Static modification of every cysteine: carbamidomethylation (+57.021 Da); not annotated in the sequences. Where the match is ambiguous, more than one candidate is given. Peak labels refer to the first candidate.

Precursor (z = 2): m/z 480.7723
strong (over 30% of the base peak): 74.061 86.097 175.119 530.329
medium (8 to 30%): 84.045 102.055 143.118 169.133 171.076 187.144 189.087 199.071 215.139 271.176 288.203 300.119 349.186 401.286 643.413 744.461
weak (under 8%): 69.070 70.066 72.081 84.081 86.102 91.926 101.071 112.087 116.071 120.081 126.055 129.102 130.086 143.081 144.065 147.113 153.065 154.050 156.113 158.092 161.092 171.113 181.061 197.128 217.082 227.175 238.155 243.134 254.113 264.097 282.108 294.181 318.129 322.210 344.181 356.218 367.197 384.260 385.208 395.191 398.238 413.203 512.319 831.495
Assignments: y1+ at 175.119, y2+ at 288.203, y3+ at 401.286, y4+ at 530.329, y5+ at 643.413, y5++ at 322.210, y6+ at 744.461, y7+ at 831.495, b2+ at 217.082, b3+ at 318.129, y1-NH3+ at 158.092, y2-NH3+ at 271.176, y3-NH3+ at 384.260, y4-H2O+ at 512.319, b2-H2O+ at 199.071, b3-H2O+ at 300.119, b4-H2O+ at 413.203, a1+ at 102.055, a2+ at 189.087, int TI-CO at 187.144, int TI-H2O at 197.128, int TI at 215.139, int LL at 227.175, int IE at 243.134, int TIE at 344.181, int IEL at 356.218, imm. T at 74.061, imm. E-H2O at 84.045, imm. L/I at 86.097, imm. R-NH3 at 112.087
Possible sequences: {"ESTIELLR": "99%"}
Molecular formula: C41H73N11O15
Mass error: +1.3 ppm
Matched intensity: 76%
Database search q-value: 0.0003
Protein: Branched-chain-amino-acid aminotransferase (Cthe_0856, A3DDR1)
Species: Acetivibrio thermocellus
Order taken from the database: none

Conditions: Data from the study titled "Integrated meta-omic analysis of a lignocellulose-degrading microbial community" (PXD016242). Recorded for this sample: organism: SEM1b microbial consortium (Ruminiclostridium thermocellum, Coprothermobacter proteolyticus, Methanothermobacter thermautotrophicus and others); material: cells from culture; medium: spruce cellulose medium; time: 13 h. Proteolysis was carried out with trypsin. MS/MS on Q Exactive, fragmentation by HCD.